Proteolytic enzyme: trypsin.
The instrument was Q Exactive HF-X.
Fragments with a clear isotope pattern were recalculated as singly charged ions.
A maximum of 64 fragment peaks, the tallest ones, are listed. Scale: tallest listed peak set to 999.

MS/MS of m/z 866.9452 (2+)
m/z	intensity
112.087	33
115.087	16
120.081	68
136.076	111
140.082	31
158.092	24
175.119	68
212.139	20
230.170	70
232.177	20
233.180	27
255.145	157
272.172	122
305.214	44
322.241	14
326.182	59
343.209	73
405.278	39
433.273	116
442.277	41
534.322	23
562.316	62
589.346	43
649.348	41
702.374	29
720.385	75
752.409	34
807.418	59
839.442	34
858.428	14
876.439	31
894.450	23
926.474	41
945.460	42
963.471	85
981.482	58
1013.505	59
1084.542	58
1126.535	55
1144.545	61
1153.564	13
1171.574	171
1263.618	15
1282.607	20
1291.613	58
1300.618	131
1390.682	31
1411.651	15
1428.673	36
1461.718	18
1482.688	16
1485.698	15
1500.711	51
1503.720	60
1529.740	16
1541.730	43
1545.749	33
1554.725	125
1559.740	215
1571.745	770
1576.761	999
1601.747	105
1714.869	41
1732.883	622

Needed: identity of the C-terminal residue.
It is arginine (R).

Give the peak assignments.
112.09 (Imm-R-NH3), 120.08 (Imm-F), 136.08 (Imm-Y), 158.09 (y(1)-NH3), 175.12 (y(1)), 255.15 (y(2)-NH3), 272.17 (y(2)), 305.21 (whole tag), 326.18 (y(3)-NH3), 343.21 (y(3)), 405.28 (a(1)), 433.27 (b(1)), 442.28 (y(4)), 534.32 (a(2)), 562.32 (b(2)), 589.35 (y(5)), 649.35 (b(3)), 702.37 (b(4)-H2O), 720.39 (b(4)), 752.41 (y(6)), 807.42 (b(5)), 839.44 (y(7)), 858.43 (precursor-NH3(2+)), 876.44 (b(6)-H2O), 894.45 (b(6)), 926.47 (y(8)), 963.47 (b(7)-H2O), 981.48 (b(7)), 1013.51 (y(9)), 1084.54 (y(10)), 1126.54 (b(8)-H2O), 1144.55 (b(8)), 1153.56 (y(11)-H2O), 1171.57 (y(11)), 1263.62 (a(9)), 1282.61 (y(12)-H2O), 1291.61 (b(9)), 1300.62 (y(12)), 1390.68 (b(10)), 1461.72 (b(11)), 1732.88 (precursor)

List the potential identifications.
[+304.2071]-QESASSSYFVAPR, near certain

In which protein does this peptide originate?
Synaptopodin-2 (SYNPO2, Q9UMS6), residues 1059 to 1071.

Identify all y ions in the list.
y1, y2, y3, y4, y5, y6, y7, y8, y9, y10, y11 and y12.